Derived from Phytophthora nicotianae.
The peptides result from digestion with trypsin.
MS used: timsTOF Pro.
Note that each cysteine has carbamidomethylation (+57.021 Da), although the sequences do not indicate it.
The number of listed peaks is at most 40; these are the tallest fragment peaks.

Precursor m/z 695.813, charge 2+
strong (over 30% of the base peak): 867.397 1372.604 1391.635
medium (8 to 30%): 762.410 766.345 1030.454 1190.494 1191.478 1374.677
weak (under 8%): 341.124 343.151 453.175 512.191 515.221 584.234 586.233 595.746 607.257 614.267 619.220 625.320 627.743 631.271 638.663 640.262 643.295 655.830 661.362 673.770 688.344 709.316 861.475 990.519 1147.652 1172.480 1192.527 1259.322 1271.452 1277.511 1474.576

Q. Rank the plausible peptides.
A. LSCYTGTDCSVK (good)

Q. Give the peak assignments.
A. 595.746 -> y10^2 | 607.257 -> b5-H2O | 709.316 -> y6 | 766.345 -> y7 | 867.397 -> y8 | 1030.454 -> y9 | 1172.480 -> y10-H2O | 1190.494 -> y10 | 1277.511 -> y11

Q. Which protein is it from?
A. EGF-like domain-containing protein (AM588_10000758, A0A0W8CLE3), residues 825 to 836; it is shared, with other genes numbering 2.

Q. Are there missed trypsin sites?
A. It has none.

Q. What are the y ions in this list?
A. y6, y7, y8, y9, y10 and y11.